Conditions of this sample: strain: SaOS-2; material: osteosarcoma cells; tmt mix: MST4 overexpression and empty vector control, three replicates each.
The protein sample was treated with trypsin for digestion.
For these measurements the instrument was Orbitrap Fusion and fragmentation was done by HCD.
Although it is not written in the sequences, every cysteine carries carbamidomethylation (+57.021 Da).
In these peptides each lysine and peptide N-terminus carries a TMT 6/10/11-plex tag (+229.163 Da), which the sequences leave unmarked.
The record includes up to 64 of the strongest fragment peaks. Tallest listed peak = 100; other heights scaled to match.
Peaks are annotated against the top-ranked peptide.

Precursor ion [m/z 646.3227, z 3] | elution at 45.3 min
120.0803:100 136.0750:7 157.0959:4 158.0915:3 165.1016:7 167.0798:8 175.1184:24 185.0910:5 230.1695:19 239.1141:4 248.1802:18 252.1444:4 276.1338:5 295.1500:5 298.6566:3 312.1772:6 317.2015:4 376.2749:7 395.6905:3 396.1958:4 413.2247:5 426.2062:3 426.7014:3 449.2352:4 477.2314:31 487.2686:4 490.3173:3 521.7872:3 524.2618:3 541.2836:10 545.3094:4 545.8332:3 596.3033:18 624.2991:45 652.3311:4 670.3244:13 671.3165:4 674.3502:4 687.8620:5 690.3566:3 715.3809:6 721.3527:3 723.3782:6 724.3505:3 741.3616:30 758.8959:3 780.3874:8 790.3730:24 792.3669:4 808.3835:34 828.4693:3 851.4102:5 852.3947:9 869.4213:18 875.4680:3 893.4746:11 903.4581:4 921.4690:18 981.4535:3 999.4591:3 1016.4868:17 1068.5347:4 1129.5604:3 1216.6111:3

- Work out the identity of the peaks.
  120.0803 immonium F; 624.2991 b3; 808.3835 b5; 477.2314 b2; 741.3616 y6; 175.1184 y1; 790.3730 b5-H2O; 230.1695 intact tag; 921.4690 b6; 869.4213 y7; 596.3033 a3; 1016.4868 y8; 670.3244 y5; 893.4746 a6; 541.2836 y4; 852.3947 y7-NH3; 167.0798 PS-H2O internal; 780.3874 a5; 312.1772 y2; 413.2247 y3; 185.0910 PS internal; 276.1338 FQ internal; 295.1500 y2-NH3; 851.4102 y7-H2O; 1068.5347 b7; 396.1958 y3-NH3; 449.2352 a2; 157.0959 PS-CO internal; 239.1141 TH internal; 317.2015 b1; 903.4581 b6-H2O; 158.0915 y1-NH3; 721.3527 b4; 426.7014 y7-NH3++; 426.2062 y7-H2O++; 999.4591 y8-NH3; 1216.6111 y10

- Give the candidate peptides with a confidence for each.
  SCFPSLFQAEQTHR
Match probability: 99%

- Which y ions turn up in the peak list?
  y1, y2, y3, y4, y5, y6, y7, y8 and y10.